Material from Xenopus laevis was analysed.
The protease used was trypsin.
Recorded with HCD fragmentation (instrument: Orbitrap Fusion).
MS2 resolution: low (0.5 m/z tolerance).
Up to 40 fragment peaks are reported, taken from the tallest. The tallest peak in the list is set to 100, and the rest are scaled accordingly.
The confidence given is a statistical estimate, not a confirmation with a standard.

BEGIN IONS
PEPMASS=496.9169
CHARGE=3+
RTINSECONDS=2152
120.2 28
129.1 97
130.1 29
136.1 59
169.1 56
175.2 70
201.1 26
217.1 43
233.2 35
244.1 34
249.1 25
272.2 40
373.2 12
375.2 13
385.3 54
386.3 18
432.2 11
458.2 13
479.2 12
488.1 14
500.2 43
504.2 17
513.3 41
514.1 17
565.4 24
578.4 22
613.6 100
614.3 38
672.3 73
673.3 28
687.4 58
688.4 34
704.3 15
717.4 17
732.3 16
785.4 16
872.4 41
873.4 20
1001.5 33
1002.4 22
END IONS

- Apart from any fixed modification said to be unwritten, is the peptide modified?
  No modification to report.

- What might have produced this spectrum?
  IMDKESLGDDLPR (prob. 99%)

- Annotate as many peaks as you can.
  175.2 [y1] | 217.1 [a2] | 272.2 [y2] | 385.3 [y3] | 386.3 [y3 isotope] | 488.1 [b4] | 500.2 [y4] | 565.4 [y10²⁺] | 672.3 [y6] | 673.3 [y6 isotope] | 704.3 [b6] | 785.4 [y7] | 872.4 [y8] | 873.4 [y8 isotope] | 1001.5 [y9] | 1002.4 [y9 isotope]